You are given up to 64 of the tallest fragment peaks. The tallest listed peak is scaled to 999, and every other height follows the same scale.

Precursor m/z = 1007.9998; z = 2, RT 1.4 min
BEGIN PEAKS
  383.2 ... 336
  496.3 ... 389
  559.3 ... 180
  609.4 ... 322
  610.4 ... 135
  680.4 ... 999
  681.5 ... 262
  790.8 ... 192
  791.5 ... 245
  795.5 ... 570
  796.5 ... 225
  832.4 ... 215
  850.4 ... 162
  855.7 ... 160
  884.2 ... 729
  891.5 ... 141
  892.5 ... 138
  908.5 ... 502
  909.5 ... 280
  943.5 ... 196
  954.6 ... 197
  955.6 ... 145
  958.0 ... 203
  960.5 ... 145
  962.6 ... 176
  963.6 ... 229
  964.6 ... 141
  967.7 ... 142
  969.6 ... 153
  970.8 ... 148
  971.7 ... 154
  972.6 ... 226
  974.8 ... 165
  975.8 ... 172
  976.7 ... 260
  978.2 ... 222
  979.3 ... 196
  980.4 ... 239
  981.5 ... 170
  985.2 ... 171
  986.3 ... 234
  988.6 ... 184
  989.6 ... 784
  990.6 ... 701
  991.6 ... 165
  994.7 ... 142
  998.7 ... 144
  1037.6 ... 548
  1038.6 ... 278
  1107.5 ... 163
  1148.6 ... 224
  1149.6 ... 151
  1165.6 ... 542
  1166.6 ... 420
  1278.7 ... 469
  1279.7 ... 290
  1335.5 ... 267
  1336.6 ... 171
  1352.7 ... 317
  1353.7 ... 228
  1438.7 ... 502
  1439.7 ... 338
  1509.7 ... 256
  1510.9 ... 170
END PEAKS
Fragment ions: 383.2 [y3 +AHR]; 496.3 [y4 +L]; 609.4 [y5 +L]; 680.4 [y6 +A]; 795.5 [y7 +D]; 908.5 [y8 +L]; 1037.6 [y9 +E]; 1165.6 [y10 +Q]; 1278.7 [y11 +L]; 1438.7 [y12 +C[+57.0215]]; 1509.7 [y13 +A]; 855.7 [y15(2+) +EA]; 884.2 [y16(2+) +G]; 850.4 [b8]; 1107.5 [b10 +QE]; 1335.5 [b12 +LD]; 891.5 [y8-17]; 1148.6 [y10-17]; 559.3 [b6-18]; 832.4 [b8-18]; 960.5 [b9-18]; 610.4 [y5 13C]; 681.5 [y6 13C]; 796.5 [y7 13C]; 909.5 [y8 13C]; 1038.6 [y9 13C]; 1149.6 [y10-17 13C]; 1166.6 [y10 13C]; 1279.7 [y11 13C]; 1336.6 [b12 13C]; 1439.7 [y12 13C]; 1510.9 [y13 13C]
Leading candidate: TFGEAAC[+57.0215]LQELDALLAHR
Confidence: 99%
Mods: carbamidomethylation on C7 | Elemental formula: C87H139N25O28S | Calculated monoisotopic mass: 2013.9942 Da | Error: -4.5 ppm | Backbone bonds with an ion: 13 of 17 | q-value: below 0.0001 | Observed mass: 2013.985 Da

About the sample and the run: Cleavage enzyme: trypsin. Measurements were performed with LTQ Orbitrap Velos as the instrument. Fragment masses are of low resolution, good to about 0.5 m/z.